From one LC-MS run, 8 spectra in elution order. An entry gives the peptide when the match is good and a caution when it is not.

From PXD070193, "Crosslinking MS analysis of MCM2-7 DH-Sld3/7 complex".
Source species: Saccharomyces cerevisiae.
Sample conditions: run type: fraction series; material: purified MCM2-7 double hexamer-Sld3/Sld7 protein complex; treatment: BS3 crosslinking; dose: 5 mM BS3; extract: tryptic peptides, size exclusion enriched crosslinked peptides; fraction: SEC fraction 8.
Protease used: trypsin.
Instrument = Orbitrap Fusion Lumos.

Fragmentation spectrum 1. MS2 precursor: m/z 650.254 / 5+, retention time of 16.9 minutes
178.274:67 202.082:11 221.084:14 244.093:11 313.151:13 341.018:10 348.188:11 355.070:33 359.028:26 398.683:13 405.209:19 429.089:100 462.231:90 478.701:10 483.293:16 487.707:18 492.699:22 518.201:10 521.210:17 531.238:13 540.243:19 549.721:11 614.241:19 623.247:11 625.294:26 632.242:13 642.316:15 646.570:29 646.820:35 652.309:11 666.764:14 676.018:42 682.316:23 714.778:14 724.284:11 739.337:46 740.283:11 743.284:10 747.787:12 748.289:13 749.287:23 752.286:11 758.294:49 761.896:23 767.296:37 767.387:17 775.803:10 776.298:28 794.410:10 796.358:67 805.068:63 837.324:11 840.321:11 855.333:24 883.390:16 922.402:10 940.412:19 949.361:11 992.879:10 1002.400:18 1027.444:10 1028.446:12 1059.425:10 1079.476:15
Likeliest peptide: GGSGGSHGGGSGFGGESGGSYGGGEEASGSGGGYGGGSGK with an aluminium ion in place of three protons (+23.958 Da) (unlocalised) (confidence 0.40)
Neutral mass: 3246.234 Da
Explained peaks: 348.188 y4; 405.209 y5; 462.231 y6; 625.294 y7; 313.151 y7++; 682.316 y8; 739.337 y9; 796.358 y10; 398.683 y10++; 883.390 y11; 940.412 y12; 1027.444 y13; 747.787 y18++; 776.298 y19++; 202.082 b3; 855.333 b12; 1002.400 b13; 1059.425 b14; 623.247 b16++; 666.764 b17++; 767.296 b20++; 922.402 y12-H2O; 949.361 y23-H2O++; 992.879 y24-H2O++; 837.324 b12-H2O; 492.699 b13-H2O++; 521.210 b14-H2O++; 549.721 b15-H2O++; 614.241 b16-H2O++; 714.778 b19-H2O++; 758.294 b20-H2O++; 244.093 int GGE; 748.289 y18++ M+1

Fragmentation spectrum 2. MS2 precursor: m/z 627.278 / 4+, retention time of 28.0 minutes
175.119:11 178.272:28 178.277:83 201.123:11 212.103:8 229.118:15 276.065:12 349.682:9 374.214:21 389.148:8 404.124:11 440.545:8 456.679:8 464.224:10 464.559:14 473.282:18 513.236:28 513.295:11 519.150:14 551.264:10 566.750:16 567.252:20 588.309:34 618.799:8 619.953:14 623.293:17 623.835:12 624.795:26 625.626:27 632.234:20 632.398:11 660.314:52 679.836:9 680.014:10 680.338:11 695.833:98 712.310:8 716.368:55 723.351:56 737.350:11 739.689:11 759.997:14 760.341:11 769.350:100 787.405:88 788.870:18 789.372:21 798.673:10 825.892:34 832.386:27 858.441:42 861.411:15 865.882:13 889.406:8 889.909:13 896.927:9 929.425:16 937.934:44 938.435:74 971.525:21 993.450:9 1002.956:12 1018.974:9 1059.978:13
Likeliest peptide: IDC(cam)NEPNSMSLIH(ox)NRC(cam)S(-h2o)FADK (confidence 0.40)
Neutral mass: 2505.083 Da
Explained peaks: 566.750 y9++; 623.293 y10++; 679.836 y11++; 723.351 y12++; 788.870 y13++; 832.386 y14++; 889.406 y15++; 937.934 y16++; 625.626 y16+++; 759.997 y19+++; 229.118 b2; 389.148 b3; 632.234 b5; 929.425 y16-NH3++; 993.450 y17-H2O++; 201.123 a2; 404.124 int C(cam)NE; 519.150 int DC(cam)NE; 567.252 y9++ M+1; 680.338 y11++ M+1; 789.372 y13++ M+1; 889.909 y15++ M+1; 938.435 y16++ M+1

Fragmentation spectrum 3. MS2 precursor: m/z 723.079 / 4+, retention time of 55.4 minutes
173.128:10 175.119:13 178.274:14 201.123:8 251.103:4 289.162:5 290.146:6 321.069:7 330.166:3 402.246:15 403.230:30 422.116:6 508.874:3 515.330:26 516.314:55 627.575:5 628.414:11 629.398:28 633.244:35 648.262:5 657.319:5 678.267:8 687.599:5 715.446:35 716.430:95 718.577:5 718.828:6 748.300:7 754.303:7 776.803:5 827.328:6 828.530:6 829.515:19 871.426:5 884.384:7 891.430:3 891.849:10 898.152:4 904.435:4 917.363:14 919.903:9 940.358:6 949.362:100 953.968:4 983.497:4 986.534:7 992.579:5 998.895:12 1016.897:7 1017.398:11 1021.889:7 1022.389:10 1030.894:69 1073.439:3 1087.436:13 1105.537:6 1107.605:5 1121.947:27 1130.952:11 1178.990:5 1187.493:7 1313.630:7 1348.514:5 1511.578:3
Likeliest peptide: C(cam)C(cam)TKPESERM(ox)PC(cam)TEDYLSLILN(deam)R (confidence 0.90)
Calculated mass: 2888.2813 Da
Share of listed intensity explained: 70%
Bond coverage: 14 of 22
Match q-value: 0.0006
Neutral mass: 2888.287 Da
Explained peaks: 175.119 y1; 290.146 y2; 403.230 y3; 516.314 y4; 629.398 y5; 716.430 y6; 829.515 y7; 992.579 y8; 1107.605 y9; 321.069 b2; 422.116 b3; 648.262 b10++; 776.803 b12++; 827.328 b13++; 891.849 b14++; 949.362 b15++; 633.244 b15+++; 1030.894 b16++; 687.599 b16+++; 1087.436 b17++; 1130.952 b18++; 754.303 b18+++; 1187.493 b19++; 940.358 b15-H2O++; 1021.889 b16-H2O++; 1022.389 b16-NH3++; 1121.947 b18-H2O++; 1178.990 b19-NH3++; 718.577 p-H2O++++; 718.828 p-NH3++++; 173.128 int LS-CO; 201.123 int LS

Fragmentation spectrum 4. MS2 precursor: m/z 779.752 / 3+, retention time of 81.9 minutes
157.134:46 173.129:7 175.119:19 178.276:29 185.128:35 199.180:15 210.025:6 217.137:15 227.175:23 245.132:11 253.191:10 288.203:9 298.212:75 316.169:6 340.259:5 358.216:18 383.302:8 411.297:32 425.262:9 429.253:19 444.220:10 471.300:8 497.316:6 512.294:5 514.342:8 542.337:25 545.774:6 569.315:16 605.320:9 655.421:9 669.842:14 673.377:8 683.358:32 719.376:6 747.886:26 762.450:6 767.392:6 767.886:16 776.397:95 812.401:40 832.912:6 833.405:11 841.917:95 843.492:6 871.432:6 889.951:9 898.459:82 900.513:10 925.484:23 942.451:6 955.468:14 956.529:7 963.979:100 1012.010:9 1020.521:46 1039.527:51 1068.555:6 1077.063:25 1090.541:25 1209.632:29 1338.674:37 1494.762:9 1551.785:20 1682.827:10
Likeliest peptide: AILLMLMGGVEK(ac)NLENGSHLR (confidence 0.90)
Calculated mass: 2336.2345 Da
Share of listed intensity explained: 87%
Bond coverage: 19 of 20
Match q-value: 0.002
Neutral mass: 2336.234 Da
Explained peaks: 175.119 y1; 288.203 y2; 425.262 y3; 512.294 y4; 569.315 y5; 683.358 y6; 812.401 y7; 925.484 y8; 1039.527 y9; 1209.632 y10; 605.320 y10++; 1338.674 y11; 669.842 y11++; 719.376 y12++; 1494.762 y13; 747.886 y13++; 1551.785 y14; 776.397 y14++; 1682.827 y15; 841.917 y15++; 898.459 y16++; 963.979 y17++; 1020.521 y18++; 1077.063 y19++; 185.128 b2; 298.212 b3; 411.297 b4; 542.337 b5; 655.421 b6; 767.392 y14-H2O++; 767.886 y14-NH3++; 832.912 y15-H2O++; 833.405 y15-NH3++; 889.951 y16-NH3++; 955.468 y17-NH3++; 1012.010 y18-NH3++; 1068.555 y19-NH3++; 157.134 a2; 383.302 a4; 514.342 a5; 199.180 int IL-CO; 217.137 int LM-CO; 227.175 int IL; 245.132 int LM; 340.259 int ILL; 358.216 int LLM; 471.300 int ILLM

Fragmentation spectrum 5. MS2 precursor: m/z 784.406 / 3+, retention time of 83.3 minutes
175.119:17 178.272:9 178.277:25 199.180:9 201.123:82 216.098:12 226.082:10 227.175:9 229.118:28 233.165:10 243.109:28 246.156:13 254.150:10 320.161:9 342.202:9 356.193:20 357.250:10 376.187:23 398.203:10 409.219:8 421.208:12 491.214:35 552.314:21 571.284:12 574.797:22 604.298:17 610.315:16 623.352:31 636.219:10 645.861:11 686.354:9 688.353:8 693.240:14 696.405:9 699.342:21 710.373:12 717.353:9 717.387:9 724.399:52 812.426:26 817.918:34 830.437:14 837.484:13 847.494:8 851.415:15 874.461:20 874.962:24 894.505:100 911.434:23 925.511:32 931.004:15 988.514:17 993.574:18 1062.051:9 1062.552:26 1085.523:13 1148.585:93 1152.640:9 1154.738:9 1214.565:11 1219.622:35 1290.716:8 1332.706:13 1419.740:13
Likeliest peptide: DIFDILSQSLAPSIYGHD(-h2o)HIK (confidence 0.80)
Neutral mass: 2350.196 Da
Explained peaks: 688.353 y6; 851.415 y7; 1148.585 y10; 574.797 y10++; 1219.622 y11; 610.315 y11++; 1332.706 y12; 1419.740 y13; 710.373 y13++; 817.918 y15++; 874.461 y16++; 931.004 y17++; 988.514 y18++; 1062.051 y19++; 229.118 b2; 376.187 b3; 491.214 b4; 604.298 b5; 717.387 b6; 201.123 a2; 199.180 int IL-CO; 216.098 int SQ; 227.175 int IL; 342.202 int DIL; 421.208 int SIYG; 874.962 y16++ M+1

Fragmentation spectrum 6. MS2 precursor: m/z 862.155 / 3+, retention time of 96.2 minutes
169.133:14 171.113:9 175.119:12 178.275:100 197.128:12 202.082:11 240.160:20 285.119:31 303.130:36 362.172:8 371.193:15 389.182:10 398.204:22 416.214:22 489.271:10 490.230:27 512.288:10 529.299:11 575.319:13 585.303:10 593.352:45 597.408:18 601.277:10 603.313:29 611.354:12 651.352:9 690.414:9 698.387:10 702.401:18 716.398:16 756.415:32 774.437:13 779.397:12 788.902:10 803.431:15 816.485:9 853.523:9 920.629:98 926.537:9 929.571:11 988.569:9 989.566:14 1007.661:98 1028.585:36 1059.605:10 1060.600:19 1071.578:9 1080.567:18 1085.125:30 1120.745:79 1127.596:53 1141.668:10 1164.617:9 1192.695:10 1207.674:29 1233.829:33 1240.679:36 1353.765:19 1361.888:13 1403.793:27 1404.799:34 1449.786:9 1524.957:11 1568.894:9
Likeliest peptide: NSNTLIGFK(ac)TLILGNTVYPLHAR (confidence 0.75); NSTNLIGFK(ac)TLILGNTVYPLHAR (confidence 0.05)
The order of two neighbouring residues is in doubt.
Neutral mass: 2583.443 Da
Explained peaks under the best match: 175.119 y1; 593.352 y5; 756.415 y6; 1127.596 y10; 1240.679 y11; 1353.765 y12; 202.082 b2

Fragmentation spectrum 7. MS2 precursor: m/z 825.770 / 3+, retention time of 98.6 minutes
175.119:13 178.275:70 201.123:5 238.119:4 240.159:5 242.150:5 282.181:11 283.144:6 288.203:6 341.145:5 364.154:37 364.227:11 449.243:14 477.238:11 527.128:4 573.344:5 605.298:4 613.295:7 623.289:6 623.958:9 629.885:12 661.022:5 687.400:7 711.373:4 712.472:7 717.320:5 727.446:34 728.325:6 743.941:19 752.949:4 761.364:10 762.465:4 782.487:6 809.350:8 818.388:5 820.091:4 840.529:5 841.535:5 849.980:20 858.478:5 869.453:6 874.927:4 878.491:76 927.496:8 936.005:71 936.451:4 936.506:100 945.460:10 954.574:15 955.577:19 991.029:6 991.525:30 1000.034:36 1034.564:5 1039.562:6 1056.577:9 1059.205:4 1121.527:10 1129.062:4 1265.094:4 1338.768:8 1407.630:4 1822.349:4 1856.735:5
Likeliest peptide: LC(triox)VLQDGPDLDLYRNPLTLLR (confidence 0.85)
Calculated mass: 2474.2839 Da
Share of listed intensity explained: 58%
Bond coverage: 12 of 20
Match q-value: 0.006
Neutral mass: 2474.288 Da
Explained peaks: 175.119 y1; 288.203 y2; 712.472 y6; 573.344 y9++; 629.885 y10++; 687.400 y11++; 743.941 y12++; 849.980 y14++; 878.491 y15++; 936.005 y16++; 1000.034 y17++; 1056.577 y18++; 364.154 b3; 477.238 b4; 605.298 b5; 927.496 y16-NH3++; 991.029 y17-H2O++; 991.525 y17-NH3++; 449.243 a4; 820.091 p-NH3+++; 242.150 int LQ; 936.506 y16++ M+1

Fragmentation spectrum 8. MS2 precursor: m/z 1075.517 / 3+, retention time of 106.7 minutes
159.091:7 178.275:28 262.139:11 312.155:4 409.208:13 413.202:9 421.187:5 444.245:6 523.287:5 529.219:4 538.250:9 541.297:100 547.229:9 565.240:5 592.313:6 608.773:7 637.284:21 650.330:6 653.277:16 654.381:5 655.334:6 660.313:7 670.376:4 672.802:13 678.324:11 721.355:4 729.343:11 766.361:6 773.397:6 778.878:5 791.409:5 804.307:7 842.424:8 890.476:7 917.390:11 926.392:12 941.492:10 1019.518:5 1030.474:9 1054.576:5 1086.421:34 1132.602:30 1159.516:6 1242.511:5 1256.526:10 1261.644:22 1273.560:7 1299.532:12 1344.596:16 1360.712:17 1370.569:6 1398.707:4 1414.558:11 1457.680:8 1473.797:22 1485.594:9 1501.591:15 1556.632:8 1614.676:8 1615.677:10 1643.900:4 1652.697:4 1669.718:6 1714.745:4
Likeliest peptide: DVDTK(ac)QLVLESGALVLSDGGVC(cam)C(cam)IDEFDK (confidence 0.85); (ac)-DVDTKQLVLESGALVLSDGGVC(cam)C(cam)IDEFDK (confidence 0.05)
These differ only in where the modification sits.
Calculated mass: 3223.5265 Da
Share of listed intensity explained: 31%
Bond coverage: 18 of 28
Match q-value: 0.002
Neutral mass: 3223.529 Da
Explained peaks under the best match: 262.139 y2; 409.208 y3; 538.250 y4; 653.277 y5; 766.361 y6; 926.392 y7; 1086.421 y8; 1242.511 y10; 1299.532 y11; 1414.558 y12; 1501.591 y13; 1614.676 y14; 729.343 b6; 842.424 b7; 941.492 b8; 1054.576 b9; 592.313 b10++; 1398.707 b13; 413.202 b7-NH3++; 655.334 b12-H2O++; 1615.677 y14 M+1